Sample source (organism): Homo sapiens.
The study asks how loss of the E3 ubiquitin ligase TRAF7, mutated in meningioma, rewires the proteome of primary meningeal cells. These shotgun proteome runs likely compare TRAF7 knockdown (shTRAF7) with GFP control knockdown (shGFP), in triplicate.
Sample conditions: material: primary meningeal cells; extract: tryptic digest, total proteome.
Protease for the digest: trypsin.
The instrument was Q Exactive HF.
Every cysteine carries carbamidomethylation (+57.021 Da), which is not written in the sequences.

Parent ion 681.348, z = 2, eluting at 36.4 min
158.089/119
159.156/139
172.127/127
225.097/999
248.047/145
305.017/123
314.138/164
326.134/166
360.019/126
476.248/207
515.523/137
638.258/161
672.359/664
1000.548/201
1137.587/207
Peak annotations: 476.25 y5; 672.36 y7; 1000.55 y10; 1137.59 y11; 225.10 b2
Candidate sequences: {"HSHSQLPVGTGNK": "90%"}
PTMs: none | Elemental formula: C57H92N20O19 | Bonds covered: 4 of 12 | Protein's organism: Homo sapiens